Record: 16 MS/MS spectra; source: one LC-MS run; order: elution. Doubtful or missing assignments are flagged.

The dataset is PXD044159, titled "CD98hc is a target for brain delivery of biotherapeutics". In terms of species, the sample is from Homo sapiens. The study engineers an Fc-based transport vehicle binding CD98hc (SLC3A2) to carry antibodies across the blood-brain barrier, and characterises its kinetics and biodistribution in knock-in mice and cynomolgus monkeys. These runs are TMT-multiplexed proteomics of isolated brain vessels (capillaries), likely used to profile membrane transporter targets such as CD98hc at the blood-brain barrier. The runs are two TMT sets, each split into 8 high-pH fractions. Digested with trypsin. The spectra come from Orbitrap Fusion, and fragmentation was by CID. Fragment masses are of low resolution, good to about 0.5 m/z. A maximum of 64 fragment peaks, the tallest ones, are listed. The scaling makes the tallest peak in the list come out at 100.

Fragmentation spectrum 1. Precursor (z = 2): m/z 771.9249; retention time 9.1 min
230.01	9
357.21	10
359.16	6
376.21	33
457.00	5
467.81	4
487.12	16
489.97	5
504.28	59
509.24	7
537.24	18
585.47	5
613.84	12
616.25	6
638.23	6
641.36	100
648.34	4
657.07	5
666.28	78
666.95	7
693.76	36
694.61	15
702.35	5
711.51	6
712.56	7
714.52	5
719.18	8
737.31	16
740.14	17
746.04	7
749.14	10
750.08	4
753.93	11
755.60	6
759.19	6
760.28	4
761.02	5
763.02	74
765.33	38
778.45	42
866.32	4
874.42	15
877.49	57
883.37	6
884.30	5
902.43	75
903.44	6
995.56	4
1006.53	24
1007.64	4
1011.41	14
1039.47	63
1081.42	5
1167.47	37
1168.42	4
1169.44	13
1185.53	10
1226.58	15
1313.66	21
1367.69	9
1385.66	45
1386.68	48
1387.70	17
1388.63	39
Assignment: [TMT6plex]-SGYEVHHQK[TMT6plex], firm
Calculated monoisotopic mass: 1541.8356 Da; Precursor mass error: -0.2 ppm; Share of listed intensity explained: 66%; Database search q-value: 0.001; Protein's organism: Homo sapiens; Termini: one end was not made by the enzyme
Peak identities: 359.16 y1-NH3; 376.21 y1; 504.28 y2; 509.24 a3; 537.24 b3; 585.47 y7²⁺; 613.84 y8²⁺; 638.23 a4; 641.36 y3; 648.34 b4-H2O; 666.28 b4; 737.31 a5; 763.02 p-H2O²⁺; 765.33 b5; 778.45 y4; 874.42 a6; 877.49 y5; 902.43 b6; 903.44 b6 M+1; 1006.53 y6; 1007.64 y6 M+1; 1011.41 a7; 1039.47 b7; 1167.47 b8; 1168.42 b8 M+1; 1169.44 y7; 1226.58 y8

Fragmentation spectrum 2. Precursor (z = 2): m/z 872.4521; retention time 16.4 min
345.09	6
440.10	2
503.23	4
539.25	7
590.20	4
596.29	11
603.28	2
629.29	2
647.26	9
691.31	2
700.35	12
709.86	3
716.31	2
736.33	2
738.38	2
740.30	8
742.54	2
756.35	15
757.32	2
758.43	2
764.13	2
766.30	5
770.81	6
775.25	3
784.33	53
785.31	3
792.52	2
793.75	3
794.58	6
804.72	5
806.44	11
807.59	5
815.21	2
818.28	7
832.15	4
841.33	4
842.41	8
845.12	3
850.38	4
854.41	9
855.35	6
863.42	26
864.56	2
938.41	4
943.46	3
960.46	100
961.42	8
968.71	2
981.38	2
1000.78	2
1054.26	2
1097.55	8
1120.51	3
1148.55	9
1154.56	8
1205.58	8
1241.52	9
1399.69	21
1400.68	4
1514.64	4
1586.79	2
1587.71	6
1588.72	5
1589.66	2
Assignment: [TMT6plex]-DGTSGHPGPIGPP[Oxidation]GPR, fair
Peak identities: 345.09 b1; 503.23 b3; 539.25 y5; 590.20 b4; 596.29 y6; 629.29 b5-H2O; 647.26 b5; 700.35 y15²⁺; 756.35 a6; 766.30 b6-H2O; 784.33 b6; 785.31 b6 M+1; 806.44 y8; 807.59 y8 M+1; 938.41 b8; 943.46 y10-NH3; 960.46 y10; 961.42 y10 M+1; 1097.55 y11; 1120.51 a10; 1148.55 b10; 1154.56 y12; 1205.58 b11; 1241.52 y13; 1399.69 y15; 1400.68 y15 M+1

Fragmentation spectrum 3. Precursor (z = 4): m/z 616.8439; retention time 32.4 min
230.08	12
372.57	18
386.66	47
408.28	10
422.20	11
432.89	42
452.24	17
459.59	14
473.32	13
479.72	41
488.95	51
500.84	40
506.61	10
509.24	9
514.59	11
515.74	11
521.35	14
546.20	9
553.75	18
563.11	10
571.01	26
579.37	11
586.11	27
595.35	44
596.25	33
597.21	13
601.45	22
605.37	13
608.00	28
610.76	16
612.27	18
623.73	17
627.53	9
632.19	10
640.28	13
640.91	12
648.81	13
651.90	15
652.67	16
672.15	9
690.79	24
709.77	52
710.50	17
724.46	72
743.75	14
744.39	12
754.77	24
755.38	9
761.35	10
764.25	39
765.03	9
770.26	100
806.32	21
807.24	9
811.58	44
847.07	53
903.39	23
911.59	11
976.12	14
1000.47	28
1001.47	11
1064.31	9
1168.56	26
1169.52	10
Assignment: K[TMT6plex]REEAPSLRPAPPPISGGGYR, good / [TMT6plex]-KREEAPSLRPAPPPISGGGYR, speculative
Calculated monoisotopic mass: 2463.3549 Da; Precursor mass error: -3.4 ppm; Share of listed intensity explained: 46%; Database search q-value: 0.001; Protein's organism: Homo sapiens
Peak identities under the best match: 386.66 b4²⁺; 422.20 b5²⁺; 452.24 y4; 488.95 b11³⁺; 500.84 y10²⁺; 509.24 y5; 571.01 b8²⁺; 596.25 y6; 597.21 y6 M+1; 612.27 p-H2O⁴⁺; 648.81 b9²⁺; 709.77 b19³⁺; 744.39 a4; 755.38 b4-NH3; 764.25 b20³⁺; 806.32 y8; 807.24 y8 M+1; 811.58 y16²⁺; 847.07 y17²⁺; 903.39 y9; 911.59 y18²⁺; 976.12 y19²⁺; 1000.47 y10; 1001.47 y10 M+1; 1064.31 b19²⁺; 1168.56 y12; 1169.52 y12 M+1

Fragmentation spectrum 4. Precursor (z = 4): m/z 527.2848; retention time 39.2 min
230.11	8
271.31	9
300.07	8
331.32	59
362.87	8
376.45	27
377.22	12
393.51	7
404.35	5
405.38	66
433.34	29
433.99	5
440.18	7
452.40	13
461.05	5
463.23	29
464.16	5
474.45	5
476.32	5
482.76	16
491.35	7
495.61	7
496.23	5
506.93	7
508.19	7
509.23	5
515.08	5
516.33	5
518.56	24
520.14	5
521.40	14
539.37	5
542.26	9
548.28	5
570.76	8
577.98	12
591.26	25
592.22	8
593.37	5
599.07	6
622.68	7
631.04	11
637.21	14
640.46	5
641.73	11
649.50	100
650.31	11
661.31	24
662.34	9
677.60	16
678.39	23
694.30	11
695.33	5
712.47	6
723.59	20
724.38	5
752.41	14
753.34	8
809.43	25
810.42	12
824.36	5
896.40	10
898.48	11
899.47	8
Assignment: [TMT6plex]-GPTGPIGP[Oxidation]P[Oxidation]GPAGQP[Oxidation]GDK[TMT6plex], speculative / [TMT6plex]-GPTGPIGPP[Oxidation]GP[Oxidation]AGQP[Oxidation]GDK[TMT6plex], speculative
Peak identities under the best match: 331.32 y4²⁺; 405.38 b7²⁺; 491.35 y2; 518.56 b9²⁺; 542.26 b4; 548.28 y3; 631.04 b12²⁺; 649.50 y11²⁺; 661.31 y4; 662.34 y4 M+1; 723.59 b14²⁺; 752.41 b6; 753.34 b6 M+1; 809.43 b7; 810.42 b7 M+1

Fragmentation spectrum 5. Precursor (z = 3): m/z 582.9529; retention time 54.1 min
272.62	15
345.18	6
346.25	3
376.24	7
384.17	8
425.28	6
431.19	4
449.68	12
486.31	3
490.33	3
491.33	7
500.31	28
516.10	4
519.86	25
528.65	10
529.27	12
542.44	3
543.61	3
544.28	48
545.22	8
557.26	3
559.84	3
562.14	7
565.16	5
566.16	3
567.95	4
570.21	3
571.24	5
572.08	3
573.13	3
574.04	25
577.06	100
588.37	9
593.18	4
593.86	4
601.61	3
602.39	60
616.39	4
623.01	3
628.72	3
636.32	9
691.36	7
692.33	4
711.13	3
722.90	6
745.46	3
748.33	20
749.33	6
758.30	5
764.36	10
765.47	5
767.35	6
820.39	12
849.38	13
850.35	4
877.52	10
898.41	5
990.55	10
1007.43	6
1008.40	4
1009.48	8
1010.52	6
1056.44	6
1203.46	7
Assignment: [TMT6plex]-GDGGPPGMTGFP[Oxidation]GAAGR, fair
Peak identities: 272.62 y6²⁺; 384.17 b2-H2O or b7²⁺; 425.28 y9²⁺; 449.68 b8²⁺; 500.31 b9²⁺; 528.65 b10²⁺; 544.28 y6; 545.22 y6 M+1; 567.95 y12²⁺; 577.06 p-H2O³⁺; 602.39 b11²⁺; 616.39 y13²⁺; 691.36 y7; 748.33 y8; 758.30 b15²⁺; 767.35 b7; 849.38 y9; 850.35 y9 M+1; 898.41 b8; 1056.44 b10; 1203.46 b11

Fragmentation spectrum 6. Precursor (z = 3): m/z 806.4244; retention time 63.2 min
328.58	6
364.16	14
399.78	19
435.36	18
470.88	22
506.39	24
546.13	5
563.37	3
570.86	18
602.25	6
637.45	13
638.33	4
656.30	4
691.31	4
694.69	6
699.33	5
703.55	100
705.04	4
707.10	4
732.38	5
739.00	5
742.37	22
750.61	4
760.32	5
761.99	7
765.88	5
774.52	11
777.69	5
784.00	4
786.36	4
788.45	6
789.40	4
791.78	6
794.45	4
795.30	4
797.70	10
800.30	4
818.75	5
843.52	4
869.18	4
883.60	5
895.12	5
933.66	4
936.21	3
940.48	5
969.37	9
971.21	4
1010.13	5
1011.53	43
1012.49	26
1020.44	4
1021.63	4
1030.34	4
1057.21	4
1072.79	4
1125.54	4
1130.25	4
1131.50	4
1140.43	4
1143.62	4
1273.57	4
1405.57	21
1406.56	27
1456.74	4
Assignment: [TMT6plex]-AAAAAAAAAAAPPAPPEGASPGDSAR isolated at M+1, good
Calculated monoisotopic mass: 2415.2345 Da; Share of listed intensity explained: 60%; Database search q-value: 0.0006; Protein's organism: Homo sapiens
Peak identities: 364.16 b7²⁺; 399.78 b8²⁺; 435.36 b9²⁺; 470.88 b10²⁺; 506.39 b11²⁺; 570.86 y12²⁺; 602.25 y6; 656.30 b6; 703.55 y15²⁺; 739.00 y16²⁺; 742.37 y8-H2O; 760.32 y8; 774.52 y17²⁺; 940.48 b10; 1011.53 b11; 1012.49 b11 M+1; 1140.43 y12; 1405.57 y15

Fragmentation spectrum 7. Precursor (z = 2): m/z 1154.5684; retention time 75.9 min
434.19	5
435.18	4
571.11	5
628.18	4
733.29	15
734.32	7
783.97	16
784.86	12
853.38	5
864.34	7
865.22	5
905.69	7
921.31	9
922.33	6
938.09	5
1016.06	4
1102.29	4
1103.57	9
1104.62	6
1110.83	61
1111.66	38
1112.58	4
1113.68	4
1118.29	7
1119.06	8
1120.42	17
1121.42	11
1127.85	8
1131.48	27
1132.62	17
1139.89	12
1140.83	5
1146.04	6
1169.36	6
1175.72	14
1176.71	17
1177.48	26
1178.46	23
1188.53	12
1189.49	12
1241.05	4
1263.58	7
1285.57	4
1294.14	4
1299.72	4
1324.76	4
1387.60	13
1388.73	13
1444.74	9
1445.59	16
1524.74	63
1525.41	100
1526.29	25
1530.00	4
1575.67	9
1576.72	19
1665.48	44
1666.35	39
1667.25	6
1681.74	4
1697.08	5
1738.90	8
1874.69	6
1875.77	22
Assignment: [TMT6plex]-GFP[Oxidation]GEMGPIGPP[Oxidation]GPQGPP[Oxidation]GER, fair
Peak identities: 434.19 b2; 571.11 y5; 628.18 y6; 733.29 b5; 734.32 b5 M+1; 853.38 y8; 864.34 b6; 921.31 b7; 922.33 b7 M+1; 938.09 y19²⁺; 1103.57 a9; 1120.42 y11; 1121.42 y11 M+1; 1131.48 b9; 1132.62 b9 M+1; 1177.48 y12; 1178.46 y12 M+1; 1188.53 b10; 1285.57 b11; 1387.60 y14; 1388.73 y14 M+1; 1444.74 y15; 1524.74 a14; 1575.67 y16; 1874.69 y19

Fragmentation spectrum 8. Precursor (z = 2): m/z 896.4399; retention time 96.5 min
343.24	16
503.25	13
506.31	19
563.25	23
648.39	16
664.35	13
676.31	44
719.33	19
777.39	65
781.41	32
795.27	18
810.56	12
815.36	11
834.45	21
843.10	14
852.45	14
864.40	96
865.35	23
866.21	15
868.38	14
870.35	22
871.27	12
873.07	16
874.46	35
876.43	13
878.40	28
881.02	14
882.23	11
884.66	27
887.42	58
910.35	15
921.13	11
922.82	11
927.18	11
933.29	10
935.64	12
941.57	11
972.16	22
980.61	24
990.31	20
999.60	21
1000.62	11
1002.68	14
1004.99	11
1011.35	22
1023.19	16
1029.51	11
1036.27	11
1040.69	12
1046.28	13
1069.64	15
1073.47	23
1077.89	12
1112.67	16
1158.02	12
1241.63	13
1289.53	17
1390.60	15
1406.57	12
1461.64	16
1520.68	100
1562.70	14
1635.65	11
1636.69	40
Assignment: [TMT6plex]-TATSEYQ[Deamidated]TFFNPR, firm
Calculated monoisotopic mass: 1790.8678 Da; Precursor mass error: -1.4 ppm; Share of listed intensity explained: 35%; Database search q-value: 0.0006; Protein's organism: Homo sapiens
Peak identities: 503.25 b3; 719.33 b5; 781.41 y6; 864.40 b6-H2O; 865.35 b6-H2O M+1; 887.42 p-H2O²⁺; 910.35 y7; 1011.35 b7; 1073.47 y8; 1241.63 b9-H2O; 1289.53 y10; 1390.60 y11; 1406.57 b10; 1461.64 y12; 1520.68 b11

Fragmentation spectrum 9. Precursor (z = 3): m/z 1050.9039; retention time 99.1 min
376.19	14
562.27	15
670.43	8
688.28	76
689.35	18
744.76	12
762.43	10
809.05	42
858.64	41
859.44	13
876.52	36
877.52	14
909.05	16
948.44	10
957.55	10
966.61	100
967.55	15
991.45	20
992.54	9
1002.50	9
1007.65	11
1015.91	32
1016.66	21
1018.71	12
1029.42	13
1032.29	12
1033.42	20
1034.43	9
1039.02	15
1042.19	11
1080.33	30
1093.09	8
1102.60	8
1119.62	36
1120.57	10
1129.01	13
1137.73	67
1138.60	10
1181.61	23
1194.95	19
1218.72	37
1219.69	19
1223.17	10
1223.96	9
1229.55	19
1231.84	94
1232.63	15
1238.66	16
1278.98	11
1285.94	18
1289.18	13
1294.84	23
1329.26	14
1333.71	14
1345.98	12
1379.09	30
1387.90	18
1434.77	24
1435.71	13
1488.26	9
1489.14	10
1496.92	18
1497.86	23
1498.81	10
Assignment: [TMT6plex]-TEIDK[TMT6plex]PSQMQVTDVQDNSISVK[TMT6plex] isolated at M+1, good
Calculated monoisotopic mass: 3148.6894 Da; Share of listed intensity explained: 66%; Protein's organism: Homo sapiens
Peak identities: 376.19 y1; 562.27 y3; 670.43 b4-H2O or b8-H2O²⁺; 688.28 b4; 689.35 b4 M+1; 762.43 y5; 809.05 b10²⁺; 858.64 b11²⁺; 876.52 y6; 877.52 y6 M+1; 909.05 b12²⁺; 957.55 b13-H2O²⁺; 966.61 b13²⁺; 991.45 y7; 992.54 y7 M+1; 1015.91 b14²⁺; 1080.33 b15²⁺; 1102.60 y8-NH3; 1119.62 y8; 1120.57 y8 M+1; 1137.73 b16²⁺; 1218.72 y9; 1219.69 y9 M+1; 1231.84 y18²⁺; 1289.18 y19²⁺; 1294.84 b19²⁺; 1329.26 b20-H2O²⁺; 1333.71 y10; 1345.98 y20²⁺; 1387.90 b21²⁺; 1434.77 y11; 1435.71 y11 M+1

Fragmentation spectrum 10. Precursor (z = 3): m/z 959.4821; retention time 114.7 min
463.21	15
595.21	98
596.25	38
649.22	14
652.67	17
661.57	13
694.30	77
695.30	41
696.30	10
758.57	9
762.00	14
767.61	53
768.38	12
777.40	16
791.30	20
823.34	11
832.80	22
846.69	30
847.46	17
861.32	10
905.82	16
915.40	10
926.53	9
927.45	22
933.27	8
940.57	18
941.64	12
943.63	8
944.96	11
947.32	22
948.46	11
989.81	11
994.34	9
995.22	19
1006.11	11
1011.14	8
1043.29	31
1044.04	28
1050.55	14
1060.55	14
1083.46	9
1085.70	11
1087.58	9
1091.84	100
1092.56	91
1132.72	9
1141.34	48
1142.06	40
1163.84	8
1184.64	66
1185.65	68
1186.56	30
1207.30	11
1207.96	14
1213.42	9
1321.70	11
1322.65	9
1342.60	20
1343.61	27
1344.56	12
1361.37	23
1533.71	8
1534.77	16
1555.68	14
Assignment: unidentified

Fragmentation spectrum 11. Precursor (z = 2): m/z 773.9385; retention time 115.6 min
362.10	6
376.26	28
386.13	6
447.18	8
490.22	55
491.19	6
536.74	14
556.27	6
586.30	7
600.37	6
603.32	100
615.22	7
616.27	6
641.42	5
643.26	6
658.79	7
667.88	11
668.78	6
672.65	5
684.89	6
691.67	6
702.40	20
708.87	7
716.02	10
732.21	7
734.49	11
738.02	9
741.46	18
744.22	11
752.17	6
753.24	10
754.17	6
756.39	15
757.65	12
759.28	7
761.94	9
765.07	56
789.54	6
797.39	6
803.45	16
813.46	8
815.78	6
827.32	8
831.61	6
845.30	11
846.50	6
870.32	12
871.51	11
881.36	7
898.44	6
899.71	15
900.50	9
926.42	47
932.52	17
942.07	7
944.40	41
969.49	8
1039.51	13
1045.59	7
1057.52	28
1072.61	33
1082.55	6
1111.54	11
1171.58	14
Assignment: LVEC[Carbamidomethyl]LETVLNK[TMT6plex], firm
Calculated monoisotopic mass: 1545.8639 Da; Precursor mass error: -1.0 ppm; Share of listed intensity explained: 58%; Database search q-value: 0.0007; Protein's organism: Homo sapiens
Peak identities: 376.26 y1; 490.22 y2; 491.19 y2 M+1; 586.30 y3-NH3; 603.32 y3; 615.22 b5; 667.88 y9²⁺; 702.40 y4; 744.22 b6; 765.07 p-H2O²⁺; 803.45 y5; 827.32 b7-H2O; 845.30 b7; 846.50 b7 M+1; 926.42 b8-H2O; 932.52 y6; 944.40 b8; 1039.51 b9-H2O; 1045.59 y7; 1057.52 b9; 1171.58 b10

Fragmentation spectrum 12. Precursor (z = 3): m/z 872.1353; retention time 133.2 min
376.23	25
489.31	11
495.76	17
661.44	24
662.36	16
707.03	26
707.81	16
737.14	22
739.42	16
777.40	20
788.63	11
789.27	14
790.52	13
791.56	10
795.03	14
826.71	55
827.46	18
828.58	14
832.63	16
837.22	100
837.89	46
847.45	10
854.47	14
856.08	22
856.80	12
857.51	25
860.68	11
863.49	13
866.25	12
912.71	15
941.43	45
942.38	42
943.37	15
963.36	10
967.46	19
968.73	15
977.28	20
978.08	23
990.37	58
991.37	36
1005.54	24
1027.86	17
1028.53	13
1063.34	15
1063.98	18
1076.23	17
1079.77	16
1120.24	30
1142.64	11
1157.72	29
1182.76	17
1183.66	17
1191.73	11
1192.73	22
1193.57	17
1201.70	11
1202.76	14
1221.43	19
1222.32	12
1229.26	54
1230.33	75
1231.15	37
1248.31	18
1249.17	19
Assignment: [TMT6plex]-AYTN[Deamidated]FDAERDALNIETAIK[TMT6plex], fair / [TMT6plex]-AYTNFDAERDALNIETAIK[TMT6plex] isolated at M+1, speculative / [TMT6plex]-AYTNFDAERDALN[Deamidated]IETAIK[TMT6plex], speculative
Peak identities under the best match: 376.23 y1; 489.31 y2; 661.44 y4; 737.14 y11²⁺; 837.22 y13²⁺; 866.25 p-H2O³⁺; 1027.86 b16²⁺; 1063.34 b17²⁺; 1076.23 y17²⁺; 1120.24 b18²⁺; 1142.64 b8; 1157.72 y18²⁺; 1201.70 y9

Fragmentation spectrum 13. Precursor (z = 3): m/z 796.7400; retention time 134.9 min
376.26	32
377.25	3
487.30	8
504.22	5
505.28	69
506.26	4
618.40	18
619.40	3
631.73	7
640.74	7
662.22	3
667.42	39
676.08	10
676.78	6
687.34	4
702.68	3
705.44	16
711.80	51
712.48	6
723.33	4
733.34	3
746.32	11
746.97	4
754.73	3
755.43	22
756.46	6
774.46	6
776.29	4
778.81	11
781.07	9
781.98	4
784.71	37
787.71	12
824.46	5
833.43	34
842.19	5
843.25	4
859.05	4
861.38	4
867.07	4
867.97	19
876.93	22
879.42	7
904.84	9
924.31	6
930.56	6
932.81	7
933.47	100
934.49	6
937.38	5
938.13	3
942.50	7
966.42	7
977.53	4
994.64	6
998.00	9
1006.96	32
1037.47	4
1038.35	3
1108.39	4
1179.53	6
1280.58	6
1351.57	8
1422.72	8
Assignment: [TMT6plex]-LDFENEMATAASSSSLEK[TMT6plex], firm
Calculated monoisotopic mass: 2387.1932 Da; Precursor mass error: +2.1 ppm; Share of listed intensity explained: 70%; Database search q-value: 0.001; Termini: one end was not made by the enzyme
Peak identities: 376.26 y1; 377.25 y1 M+1; 487.30 y2-H2O; 505.28 y2; 506.26 y2 M+1; 618.40 y3; 619.40 y3 M+1; 667.42 b10-H2O²⁺; 676.08 b10²⁺; 687.34 y4-H2O; 705.44 y4; 711.80 b11²⁺; 746.32 b12-H2O²⁺; 755.43 b12²⁺; 774.46 y5-H2O; 833.43 b14-H2O²⁺; 876.93 b15-H2O²⁺; 879.42 y6; 933.47 b16-H2O²⁺; 942.50 b16²⁺; 977.53 b6; 998.00 b17-H2O²⁺; 1006.96 b17²⁺; 1037.47 y8; 1038.35 y8 M+1; 1179.53 b8; 1280.58 b9; 1351.57 b10; 1422.72 b11

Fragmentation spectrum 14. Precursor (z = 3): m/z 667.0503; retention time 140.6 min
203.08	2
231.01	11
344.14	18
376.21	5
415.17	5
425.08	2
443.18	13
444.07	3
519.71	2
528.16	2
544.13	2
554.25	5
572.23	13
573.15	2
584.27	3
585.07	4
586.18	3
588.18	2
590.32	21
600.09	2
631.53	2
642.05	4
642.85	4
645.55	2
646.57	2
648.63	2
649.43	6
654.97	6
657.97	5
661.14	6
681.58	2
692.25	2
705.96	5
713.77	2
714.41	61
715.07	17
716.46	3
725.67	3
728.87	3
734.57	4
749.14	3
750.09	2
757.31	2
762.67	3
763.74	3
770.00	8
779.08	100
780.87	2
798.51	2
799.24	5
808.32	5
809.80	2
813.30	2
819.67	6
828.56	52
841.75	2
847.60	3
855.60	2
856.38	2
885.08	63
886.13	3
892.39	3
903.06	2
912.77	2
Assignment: TELVEPTEYLVVHLK[TMT6plex], firm
Calculated monoisotopic mass: 1998.1240 Da; Precursor mass error: +2.5 ppm; Share of listed intensity explained: 68%; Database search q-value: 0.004; Protein's organism: Homo sapiens
Peak identities: 203.08 a2; 231.01 b2; 344.14 b3; 376.21 y1; 443.18 b4; 444.07 b4 M+1; 554.25 b5-H2O; 572.23 b5; 573.15 b5 M+1; 590.32 y13³⁺; 714.41 y10²⁺; 779.08 y11²⁺; 828.56 y12²⁺; 885.08 y13²⁺

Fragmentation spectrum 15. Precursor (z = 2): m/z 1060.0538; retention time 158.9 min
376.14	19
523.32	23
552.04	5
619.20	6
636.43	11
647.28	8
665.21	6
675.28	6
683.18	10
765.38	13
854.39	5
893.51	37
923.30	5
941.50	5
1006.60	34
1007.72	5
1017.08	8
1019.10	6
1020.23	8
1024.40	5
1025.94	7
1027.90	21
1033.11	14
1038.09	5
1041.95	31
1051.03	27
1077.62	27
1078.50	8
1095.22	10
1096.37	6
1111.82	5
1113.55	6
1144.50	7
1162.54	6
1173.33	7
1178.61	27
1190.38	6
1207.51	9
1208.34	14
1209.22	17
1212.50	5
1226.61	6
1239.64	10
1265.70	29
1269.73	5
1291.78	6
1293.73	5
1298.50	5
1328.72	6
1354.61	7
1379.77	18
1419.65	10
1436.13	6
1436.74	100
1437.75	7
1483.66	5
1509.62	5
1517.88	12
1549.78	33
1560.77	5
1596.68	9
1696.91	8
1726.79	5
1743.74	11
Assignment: M[Oxidation]SSTFIGNSTAIQELFK[TMT6plex], firm
Calculated monoisotopic mass: 2118.0870 Da; Precursor mass error: +2.9 ppm; Share of listed intensity explained: 66%; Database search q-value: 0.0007; Protein's organism: Homo sapiens
Peak identities: 376.14 y1; 523.32 y2; 552.04 b5-H2O; 636.43 y3; 665.21 b6-H2O; 683.18 b6; 765.38 y4; 854.39 b8; 893.51 y5; 923.30 b9-H2O; 941.50 b9; 1006.60 y6; 1007.72 y6 M+1; 1024.40 b10-H2O; 1051.03 p-H2O²⁺; 1077.62 y7; 1078.50 y7 M+1; 1113.55 b11; 1178.61 y8; 1226.61 b12; 1265.70 y9; 1354.61 b13; 1379.77 y10; 1419.65 y11-NH3; 1436.74 y11; 1437.75 y11 M+1; 1483.66 b14; 1549.78 y12; 1596.68 b15; 1696.91 y13; 1726.79 b16-NH3; 1743.74 b16

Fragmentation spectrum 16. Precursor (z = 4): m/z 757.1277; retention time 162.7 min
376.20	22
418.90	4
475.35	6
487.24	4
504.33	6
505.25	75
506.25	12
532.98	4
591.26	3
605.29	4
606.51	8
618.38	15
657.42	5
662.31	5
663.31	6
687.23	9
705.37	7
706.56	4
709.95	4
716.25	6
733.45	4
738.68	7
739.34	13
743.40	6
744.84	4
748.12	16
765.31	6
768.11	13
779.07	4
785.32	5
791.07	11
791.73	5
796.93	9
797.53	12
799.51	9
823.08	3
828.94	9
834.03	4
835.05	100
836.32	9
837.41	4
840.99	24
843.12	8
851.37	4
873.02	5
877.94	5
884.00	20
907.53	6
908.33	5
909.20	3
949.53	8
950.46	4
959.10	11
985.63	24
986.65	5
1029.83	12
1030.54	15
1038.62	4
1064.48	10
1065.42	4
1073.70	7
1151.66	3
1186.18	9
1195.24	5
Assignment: [TMT6plex]-LC[Carbamidomethyl]YVALDFEQEM[Oxidation]ATAASSSSLEK[TMT6plex] isolated at M+1, good
Calculated monoisotopic mass: 3023.4873 Da; Share of listed intensity explained: 39%
Peak identities: 376.20 y1; 487.24 y2-H2O; 505.25 y2; 506.25 y2 M+1; 605.29 y10²⁺; 606.51 b8²⁺; 618.38 y3; 705.37 y4; 706.56 y4 M+1; 765.31 b4; 779.07 y13²⁺; 799.51 b11²⁺; 836.32 b5; 837.41 b5 M+1; 873.02 b12²⁺; 907.53 y15²⁺; 949.53 b6; 950.46 b6 M+1; 959.10 b14²⁺; 985.63 b15-H2O²⁺; 1038.62 y17²⁺; 1064.48 b7; 1065.42 b7 M+1